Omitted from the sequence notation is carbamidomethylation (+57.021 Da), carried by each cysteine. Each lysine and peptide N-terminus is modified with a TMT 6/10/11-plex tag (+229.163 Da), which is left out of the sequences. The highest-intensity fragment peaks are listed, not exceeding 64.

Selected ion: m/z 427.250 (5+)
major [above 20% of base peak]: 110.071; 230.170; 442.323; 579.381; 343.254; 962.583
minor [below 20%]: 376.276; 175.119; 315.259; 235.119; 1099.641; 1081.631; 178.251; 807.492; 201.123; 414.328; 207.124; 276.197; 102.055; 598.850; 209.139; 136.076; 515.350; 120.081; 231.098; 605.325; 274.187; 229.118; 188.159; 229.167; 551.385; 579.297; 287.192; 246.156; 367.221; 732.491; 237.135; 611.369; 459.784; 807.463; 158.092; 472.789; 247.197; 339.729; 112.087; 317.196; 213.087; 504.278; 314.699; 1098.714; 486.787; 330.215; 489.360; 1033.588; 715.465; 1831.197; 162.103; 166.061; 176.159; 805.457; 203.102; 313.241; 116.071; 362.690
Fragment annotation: 376.28 is y1, 732.49 is y4, 962.58 is y6, 1099.64 is y7, 367.22 is y7^3+, 598.85 is y8^2+, 343.25 is b1, 442.32 is b2, 579.38 is b3, 339.73 is b4^2+, 807.49 is b5, 1033.59 is b7, 515.35 is y2-NH3, 715.47 is y4-NH3, 472.79 is y6-H2O^2+, 1081.63 is y7-H2O, 315.26 is a1, 414.33 is a2, 551.39 is a3, 201.12 is int(TV), 203.10 is int(TE-CO), 207.12 is int(PH-CO), 209.14 is int(VH-CO), 213.09 is int(TE-H2O), 229.12 is int(VE), 231.10 is int(TE), 235.12 is int(PH), 237.14 is int(VH), 102.06 is imm(E), 110.07 is imm(H), 112.09 is imm(R-NH3), 230.17 is intact tag
Candidates, best first:
1) LVHVEEPHTETVRK 0.99
Modifications: only the fixed ones; Formula: C89[13C]8H160N24[15N]2O27; Theoretical neutral mass: 2131.2155 Da; Share of listed intensity explained: 78%; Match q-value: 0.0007; From protein: Alpha-2-macroglobulin (A2M, P01023); Residues: 720-733; Taxon: Homo sapiens; Order not fixed by the main ion series: T9-E10, T11-R13

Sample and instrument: The sample material stems from Homo sapiens. Recorded for this sample: material: secretome (cell culture supernatant). Protease: trypsin. Recorded on Q Exactive.